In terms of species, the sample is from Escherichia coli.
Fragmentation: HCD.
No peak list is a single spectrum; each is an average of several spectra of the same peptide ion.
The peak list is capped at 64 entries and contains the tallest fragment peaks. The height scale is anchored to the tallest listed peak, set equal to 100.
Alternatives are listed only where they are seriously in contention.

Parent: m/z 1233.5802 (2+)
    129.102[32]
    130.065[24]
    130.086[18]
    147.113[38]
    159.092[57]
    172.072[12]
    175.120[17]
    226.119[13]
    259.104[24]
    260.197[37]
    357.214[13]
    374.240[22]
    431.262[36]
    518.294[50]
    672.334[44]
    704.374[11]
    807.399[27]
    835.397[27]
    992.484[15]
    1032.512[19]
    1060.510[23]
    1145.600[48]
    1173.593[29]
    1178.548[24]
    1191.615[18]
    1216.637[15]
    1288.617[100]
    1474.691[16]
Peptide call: LTDADRYPQLN(deam)GEGSGSWSGNLK - 0.99
Chemical formula: C105H160N30O39
Intensity explained: 91%
Bond coverage: 12 of 22
Organism: Escherichia coli
Peaks accounted for:
ion	m/z
y1	147.113
y2	260.197
y3	374.240
y4	431.262
y5	518.294
y6	704.374
y10	992.484
y12	1178.548
b6	672.334
b7	835.397
b9	1060.510
b10	1173.593
b11	1288.617
b13	1474.691
y1-H2O	129.102
y1-NH3	130.086
y3-NH3	357.214
a7	807.399
a9	1032.512
a10	1145.600
int GN	172.072
int PQ	226.119
int SGN	259.104
imm W	159.092